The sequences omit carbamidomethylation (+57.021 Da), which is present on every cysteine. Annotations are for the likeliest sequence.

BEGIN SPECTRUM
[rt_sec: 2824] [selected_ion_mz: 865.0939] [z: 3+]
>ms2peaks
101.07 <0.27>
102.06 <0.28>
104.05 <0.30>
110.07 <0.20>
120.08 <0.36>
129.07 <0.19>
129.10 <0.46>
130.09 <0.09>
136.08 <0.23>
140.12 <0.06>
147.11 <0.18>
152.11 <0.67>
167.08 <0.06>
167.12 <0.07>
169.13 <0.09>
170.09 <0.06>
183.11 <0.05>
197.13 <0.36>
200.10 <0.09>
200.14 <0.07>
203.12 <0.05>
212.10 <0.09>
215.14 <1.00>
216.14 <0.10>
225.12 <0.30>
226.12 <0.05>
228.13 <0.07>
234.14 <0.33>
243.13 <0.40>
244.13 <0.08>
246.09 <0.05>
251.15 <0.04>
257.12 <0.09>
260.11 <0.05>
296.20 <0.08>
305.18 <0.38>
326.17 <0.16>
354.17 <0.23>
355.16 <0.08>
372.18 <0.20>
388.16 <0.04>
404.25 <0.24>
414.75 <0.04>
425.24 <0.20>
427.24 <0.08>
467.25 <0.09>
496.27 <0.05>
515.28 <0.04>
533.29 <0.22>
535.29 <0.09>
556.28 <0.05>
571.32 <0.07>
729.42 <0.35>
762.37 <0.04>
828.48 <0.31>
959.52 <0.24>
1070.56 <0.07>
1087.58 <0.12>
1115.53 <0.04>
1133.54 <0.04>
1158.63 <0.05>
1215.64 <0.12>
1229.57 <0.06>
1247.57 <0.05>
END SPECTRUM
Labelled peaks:
Q immonium	101.07
a1	102.06
M immonium	104.05
F immonium	120.08
internal GA	129.07
y1-H2O	129.10
y1-NH3	130.09
y1	147.11
internal AQ	200.10
a2	215.14
b2-H2O	225.12
y2	234.14
b2	243.13
internal NM	246.09
internal GAQ	257.12
internal QM	260.11
internal VK[Crotonyl]	296.20
y3	305.18
internal K[Crotonyl]E	326.17
b3-H2O	354.17
b3	372.18
internal MGAQ	388.16
y4	404.25
y7++	414.75
internal VK[Crotonyl]E	425.24
internal MVK[Crotonyl]	427.24
b4-H2O	467.25
internal K[Crotonyl]EVA	496.27
y5-H2O	515.28
y5	533.29
y9-H2O++	535.29
internal MVK[Crotonyl]E	556.28
y6	729.42
y7	828.48
y8	959.52
y9-NH3	1070.56
y9	1087.58
b9-H2O	1115.53
b9	1133.54
y10	1158.63
y11	1215.64
b10-H2O	1229.57
b10	1247.57
Putative IDs:
* EIELEDKFENMGAQMVK[Crotonyl]EVASK | 0.90
Mods: crotonylation on K17
Chemical formula: C112H181N27O39S2
Mass error: +5.7 ppm
Matched intensity: 76%
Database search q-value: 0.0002
From protein: Chaperonin GroEL (groEL, P0A6F7)
Organism: Escherichia coli
Observed mass: 2592.260 Da
Order not shown by the fragments: E1-I2, L4-E9

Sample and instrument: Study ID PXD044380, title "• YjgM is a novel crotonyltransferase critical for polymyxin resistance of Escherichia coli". Taxon: Escherichia coli. Conditions of this sample: material: whole-cell protein; genotype: wild type; extract: crotonyl-lysine peptide enrichment. Peptides were produced with trypsin as the protease. Tandem mass spectra were obtained on Q Exactive by means of HCD fragmentation.